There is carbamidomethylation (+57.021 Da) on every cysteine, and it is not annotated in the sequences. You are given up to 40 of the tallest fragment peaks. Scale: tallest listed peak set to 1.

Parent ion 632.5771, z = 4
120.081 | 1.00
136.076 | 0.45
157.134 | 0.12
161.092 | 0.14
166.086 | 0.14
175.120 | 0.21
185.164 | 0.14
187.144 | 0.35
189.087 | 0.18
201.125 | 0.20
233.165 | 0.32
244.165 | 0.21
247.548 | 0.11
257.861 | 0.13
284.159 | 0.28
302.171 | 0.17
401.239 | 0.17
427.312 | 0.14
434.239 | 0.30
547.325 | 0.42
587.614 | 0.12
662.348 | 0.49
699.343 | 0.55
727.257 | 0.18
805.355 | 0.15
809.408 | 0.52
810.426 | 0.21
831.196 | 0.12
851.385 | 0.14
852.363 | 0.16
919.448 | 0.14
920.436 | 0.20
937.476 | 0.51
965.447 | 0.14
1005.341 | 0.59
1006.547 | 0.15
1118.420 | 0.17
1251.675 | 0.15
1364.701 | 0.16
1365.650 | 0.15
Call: TSIVIGGHQIEDNLLQFDLATSR
Certainty: probable
Formula: C110H179N31O37 | Monoisotopic mass: 2526.3078 Da | Error: -11.3 ppm | Backbone bonds with an ion: 10 of 22 | Precursor neutral mass: 2526.279 Da | Residues the ladder does not order: T1-S2, I5-N13, A20-S22
What each peak is:
ion	m/z
imm. F	120.081
a2	161.092
y1	175.120
b2	189.087
SI internal	201.125
b3-H2O	284.159
b3	302.171
b4	401.239
y4	434.239
y5	547.325
y6	662.348
y7	809.408
y8-NH3	920.436
y8	937.476
b13	1364.701

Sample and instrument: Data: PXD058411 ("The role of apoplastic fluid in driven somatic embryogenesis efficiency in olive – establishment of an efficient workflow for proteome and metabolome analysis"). Source organism: Olea europaea subsp. europaea. The protease used was trypsin. For these measurements the instrument was Orbitrap Exploris 240.